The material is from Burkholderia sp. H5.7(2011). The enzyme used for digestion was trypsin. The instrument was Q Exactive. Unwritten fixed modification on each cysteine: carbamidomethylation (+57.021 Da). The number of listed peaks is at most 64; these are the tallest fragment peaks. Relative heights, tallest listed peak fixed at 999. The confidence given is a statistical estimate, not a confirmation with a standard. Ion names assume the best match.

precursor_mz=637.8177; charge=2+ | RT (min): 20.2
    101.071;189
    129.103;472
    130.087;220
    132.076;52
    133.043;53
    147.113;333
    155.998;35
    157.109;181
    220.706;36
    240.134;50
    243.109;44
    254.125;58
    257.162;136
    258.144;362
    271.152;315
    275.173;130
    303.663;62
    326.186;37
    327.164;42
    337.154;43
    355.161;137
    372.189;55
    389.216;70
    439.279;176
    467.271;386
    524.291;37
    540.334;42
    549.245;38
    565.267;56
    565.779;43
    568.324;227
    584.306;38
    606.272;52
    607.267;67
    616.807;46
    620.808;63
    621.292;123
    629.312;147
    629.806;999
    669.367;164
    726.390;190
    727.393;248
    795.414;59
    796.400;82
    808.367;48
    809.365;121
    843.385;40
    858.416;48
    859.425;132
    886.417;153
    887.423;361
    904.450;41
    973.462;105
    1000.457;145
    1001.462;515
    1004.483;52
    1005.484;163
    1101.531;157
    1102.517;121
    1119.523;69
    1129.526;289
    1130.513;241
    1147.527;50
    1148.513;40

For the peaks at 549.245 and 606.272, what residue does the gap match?
Subtraction gives 57.027, which matches the residue mass of glycine (G) (57.021).

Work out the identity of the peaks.
mz,ion
101.071,Q immonium
129.103,y1-H2O
130.087,y1-NH3
133.043,C(cam) immonium
147.113,y1
254.125,b2-NH3
257.162,y2-H2O
258.144,y2-NH3
271.152,b2
275.173,y2
326.186,b6-H2O++
372.189,y3-NH3
389.216,y3
439.279,a4
467.271,b4
549.245,y4
568.324,b5
606.272,y5
629.312,precursor-NH3++
669.367,b6
726.390,b7
808.367,y7
886.417,b8
1000.457,b9
1004.483,y9

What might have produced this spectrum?
RNPVTTGCNQK - 0.99

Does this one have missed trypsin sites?
1 altogether: after R1.

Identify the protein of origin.
Membrane protein (VL15_26790, A0A0J5WMJ2, Burkholderia cepacia), residues 180 to 190; the same sequence is also encoded elsewhere (other genes: 6).